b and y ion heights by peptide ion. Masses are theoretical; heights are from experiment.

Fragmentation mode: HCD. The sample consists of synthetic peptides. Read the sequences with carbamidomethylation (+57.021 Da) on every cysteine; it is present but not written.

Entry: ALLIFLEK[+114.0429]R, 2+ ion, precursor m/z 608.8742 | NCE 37
1) moz: 175.119, relInt: 100, annotation: y1
2) moz: 185.128, relInt: 440, annotation: b2
3) moz: 298.213, relInt: 310, annotation: b3
4) moz: 403.730, relInt: 10, annotation: y5++
5) moz: 411.297, relInt: 20, annotation: b4
6) moz: 417.257, relInt: 200, annotation: y2
7) moz: 546.299, relInt: 170, annotation: y3
8) moz: 659.383, relInt: 310, annotation: y4
9) moz: 806.452, relInt: 1000, annotation: y5
10) moz: 919.536, relInt: 480, annotation: y6
11) moz: 1032.620, relInt: 210, annotation: y7

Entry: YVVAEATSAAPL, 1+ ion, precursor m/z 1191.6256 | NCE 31
1) moz: 229.155, relInt: 730, annotation: y2
2) moz: 263.139, relInt: 910, annotation: b2
3) moz: 362.207, relInt: 710, annotation: b3
4) moz: 433.245, relInt: 510, annotation: b4
5) moz: 562.287, relInt: 570, annotation: b5
6) moz: 633.324, relInt: 1000, annotation: b6
7) moz: 734.372, relInt: 320, annotation: b7
8) moz: 821.404, relInt: 190, annotation: b8
9) moz: 892.441, relInt: 200, annotation: b9

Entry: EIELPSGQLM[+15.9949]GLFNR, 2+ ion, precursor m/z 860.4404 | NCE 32
1) moz: 175.119, relInt: 97, annotation: y1
2) moz: 243.134, relInt: 677, annotation: b2
3) moz: 289.162, relInt: 75, annotation: y2
4) moz: 372.177, relInt: 667, annotation: b3
5) moz: 436.230, relInt: 97, annotation: y3
6) moz: 485.261, relInt: 54, annotation: b4
7) moz: 606.336, relInt: 194, annotation: y5
8) moz: 618.314, relInt: 323, annotation: y11++
9) moz: 674.856, relInt: 75, annotation: y12++
10) moz: 753.371, relInt: 97, annotation: y6
11) moz: 866.455, relInt: 86, annotation: y7
12) moz: 1051.535, relInt: 86, annotation: y9
13) moz: 1138.567, relInt: 129, annotation: y10
14) moz: 1235.620, relInt: 1000, annotation: y11
15) moz: 1348.704, relInt: 86, annotation: y12

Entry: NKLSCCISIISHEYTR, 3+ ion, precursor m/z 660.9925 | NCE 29
1) moz: 175.119, relInt: 170, annotation: y1
2) moz: 243.145, relInt: 440, annotation: b2
3) moz: 276.167, relInt: 40, annotation: y2
4) moz: 353.169, relInt: 160, annotation: y5++
5) moz: 356.229, relInt: 430, annotation: b3
6) moz: 396.685, relInt: 220, annotation: y6++
7) moz: 438.707, relInt: 30, annotation: b7++
8) moz: 439.230, relInt: 230, annotation: y3
9) moz: 443.261, relInt: 80, annotation: b4
10) moz: 453.227, relInt: 150, annotation: y7++
11) moz: 482.223, relInt: 100, annotation: b8++
12) moz: 509.769, relInt: 60, annotation: y8++
13) moz: 553.285, relInt: 130, annotation: y9++
14) moz: 568.273, relInt: 260, annotation: y4
15) moz: 603.292, relInt: 30, annotation: b5
16) moz: 609.828, relInt: 40, annotation: y10++
17) moz: 689.843, relInt: 130, annotation: y11++
18) moz: 705.331, relInt: 420, annotation: y5
19) moz: 707.352, relInt: 60, annotation: b12++
20) moz: 763.323, relInt: 100, annotation: b6
21) moz: 769.858, relInt: 230, annotation: y12++
22) moz: 771.874, relInt: 40, annotation: b13++
23) moz: 792.363, relInt: 1000, annotation: y6
24) moz: 813.374, relInt: 960, annotation: y13++
25) moz: 869.916, relInt: 910, annotation: y14++
26) moz: 876.407, relInt: 80, annotation: b7
27) moz: 905.448, relInt: 640, annotation: y7
28) moz: 963.439, relInt: 130, annotation: b8
29) moz: 1018.532, relInt: 190, annotation: y8
30) moz: 1076.523, relInt: 170, annotation: b9
31) moz: 1105.564, relInt: 480, annotation: y9
32) moz: 1189.607, relInt: 40, annotation: b10
33) moz: 1218.648, relInt: 70, annotation: y10
34) moz: 1378.678, relInt: 50, annotation: y11

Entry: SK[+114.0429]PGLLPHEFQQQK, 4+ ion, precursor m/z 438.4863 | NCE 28
1) moz: 147.113, relInt: 80, annotation: y1
2) moz: 165.592, relInt: 30, annotation: b2++
3) moz: 214.119, relInt: 20, annotation: b3++
4) moz: 275.171, relInt: 30, annotation: y2
5) moz: 330.177, relInt: 80, annotation: b2
6) moz: 403.230, relInt: 30, annotation: y3
7) moz: 472.733, relInt: 150, annotation: y7++
8) moz: 474.589, relInt: 1000, annotation: y12+++
9) moz: 484.251, relInt: 20, annotation: b4
10) moz: 521.259, relInt: 590, annotation: y8++
11) moz: 531.289, relInt: 20, annotation: y4
12) moz: 555.302, relInt: 20, annotation: y13+++
13) moz: 577.801, relInt: 90, annotation: y9++
14) moz: 597.336, relInt: 120, annotation: b5
15) moz: 634.343, relInt: 60, annotation: y10++
16) moz: 662.854, relInt: 320, annotation: y11++
17) moz: 678.357, relInt: 130, annotation: y5
18) moz: 711.380, relInt: 240, annotation: y12++
19) moz: 807.400, relInt: 150, annotation: y6
20) moz: 944.458, relInt: 40, annotation: y7
21) moz: 1041.511, relInt: 190, annotation: y8
22) moz: 1154.595, relInt: 10, annotation: y9